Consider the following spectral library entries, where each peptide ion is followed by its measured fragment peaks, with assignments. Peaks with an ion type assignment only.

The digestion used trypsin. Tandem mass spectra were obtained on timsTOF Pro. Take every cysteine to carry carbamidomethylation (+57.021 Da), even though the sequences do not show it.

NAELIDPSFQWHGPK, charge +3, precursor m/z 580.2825
1083.523 (75.20%)[y9] 986.471 (45.63%)[y8]
899.444 (33.72%)[y7] 752.374 (75.49%)[y6]
735.353 (35.86%)[b7-H2O] 624.314 (51.37%)[y5]
599.780 (30.57%)[y10^2+] 542.268 (100.00%)[y9^2+]
438.242 (43.60%)[y4] 428.211 (18.80%)[b4]
315.124 (41.89%)[b3]
Probability: 99%

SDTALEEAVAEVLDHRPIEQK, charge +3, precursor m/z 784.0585
1074.577 (15.27%)[y19^2+] 1024.032 (27.32%)[y18^2+]
988.517 (56.79%)[y17^2+] 931.976 (100.00%)[y16^2+]
907.521 (12.41%)[y7] 867.467 (16.70%)[y15^2+]
802.944 (15.80%)[y14^2+] 793.915 (11.06%)[y14-H2O^2+]
778.050 (33.18%)[precursor-H2O^3+] 767.414 (45.53%)[y13^2+]
716.708 (14.15%)[y19^3+] 682.359 (10.46%)[y11^2+]
617.272 (28.08%)[b6] 614.342 (11.21%)[y5]
599.258 (11.06%)[b6-H2O] 488.232 (23.85%)[b5]
460.232 (17.24%)[a5] 375.144 (36.72%)[b4]
357.136 (43.33%)[b4-H2O] 304.109 (13.32%)[b3]
286.102 (29.88%)[b3-H2O] 275.167 (15.50%)[y2]
Probability: 99%

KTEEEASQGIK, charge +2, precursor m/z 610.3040
1091.502 (100.00%)[y10] 1073.498 (22.10%)[b10]
1045.507 (12.95%)[a10] 990.461 (99.53%)[y9]
960.413 (77.24%)[b9] 861.421 (69.11%)[y8]
843.404 (13.43%)[y8-H2O] 775.333 (17.25%)[b7]
732.381 (35.40%)[y7] 603.336 (49.61%)[y6]
601.793 (81.00%)[precursor-NH3^2+] 601.298 (19.70%)[precursor-H2O^2+]
532.300 (14.63%)[y5] 514.283 (10.15%)[y5-H2O]
428.246 (20.47%)[y4-NH3] 359.190 (19.76%)[b3]
317.215 (23.10%)[y3]
Probability: 99%